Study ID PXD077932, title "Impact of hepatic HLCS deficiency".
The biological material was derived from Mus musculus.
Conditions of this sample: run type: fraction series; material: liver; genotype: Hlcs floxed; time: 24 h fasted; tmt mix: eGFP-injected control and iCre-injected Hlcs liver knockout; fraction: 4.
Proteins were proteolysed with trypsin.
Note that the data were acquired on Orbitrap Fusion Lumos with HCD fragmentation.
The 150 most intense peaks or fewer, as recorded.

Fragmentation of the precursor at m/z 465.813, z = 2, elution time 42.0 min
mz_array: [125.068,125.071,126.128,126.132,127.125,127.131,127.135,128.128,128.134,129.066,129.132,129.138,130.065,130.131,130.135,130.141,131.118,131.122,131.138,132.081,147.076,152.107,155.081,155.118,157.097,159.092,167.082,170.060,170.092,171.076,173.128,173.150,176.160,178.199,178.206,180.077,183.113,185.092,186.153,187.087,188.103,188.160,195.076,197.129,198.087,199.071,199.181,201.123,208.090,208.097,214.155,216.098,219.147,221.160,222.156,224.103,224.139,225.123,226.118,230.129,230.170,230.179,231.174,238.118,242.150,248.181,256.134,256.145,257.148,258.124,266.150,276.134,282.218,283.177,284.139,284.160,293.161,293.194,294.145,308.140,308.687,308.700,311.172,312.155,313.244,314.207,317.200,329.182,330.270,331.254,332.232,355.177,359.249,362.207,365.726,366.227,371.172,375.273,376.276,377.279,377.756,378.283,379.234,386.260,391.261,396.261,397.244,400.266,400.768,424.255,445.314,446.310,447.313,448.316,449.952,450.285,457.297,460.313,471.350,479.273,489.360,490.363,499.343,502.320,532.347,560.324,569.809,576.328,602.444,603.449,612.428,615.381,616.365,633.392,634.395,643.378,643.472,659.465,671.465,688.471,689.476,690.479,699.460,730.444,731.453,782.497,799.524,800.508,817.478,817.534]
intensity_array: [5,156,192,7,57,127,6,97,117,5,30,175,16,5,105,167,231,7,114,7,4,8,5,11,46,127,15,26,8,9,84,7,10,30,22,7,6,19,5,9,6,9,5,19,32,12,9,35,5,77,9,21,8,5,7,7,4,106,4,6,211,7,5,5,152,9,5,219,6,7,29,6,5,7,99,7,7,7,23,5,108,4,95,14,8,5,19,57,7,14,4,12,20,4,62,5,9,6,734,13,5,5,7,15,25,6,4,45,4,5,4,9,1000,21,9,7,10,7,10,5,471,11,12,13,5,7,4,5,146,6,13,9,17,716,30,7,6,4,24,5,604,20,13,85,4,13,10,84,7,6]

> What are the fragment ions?
y1+ +K[+229.1629] (376.276), y2+ +L (489.360), y3+ +I (602.444), b3+ +AGS (216.098), b4+ +L (329.182), y1-NH3+ (359.249), y2-H2O+ (471.350), b3-H2O+ (198.087), b4-H2O+ (311.172), b5-H2O+ (424.255), a3+ (188.103), precursor-NH3++ (457.297), internal SLI (314.207), whole tag (230.170), reporter (126.128), reporter (126.132), reporter (127.125), reporter (127.131), reporter (127.135), reporter (128.128), reporter (128.134), reporter (129.132), reporter (129.138), reporter (130.131), reporter (130.135), reporter (130.141), reporter (131.138), whole tag isotope (231.174), y1+ isotope (377.279), y1+ 2nd isotope (378.283), y2+ isotope (490.363), y3+ isotope (603.449)

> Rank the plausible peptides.
AGSLILK[+229.1629] (probable)

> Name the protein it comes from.
Calmodulin-regulated spectrin-associated protein 2 (Camsap2, Q8C1B1), residues 84 to 90.

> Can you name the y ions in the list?
y1, y2 and y3.

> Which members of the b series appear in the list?
b3 and b4.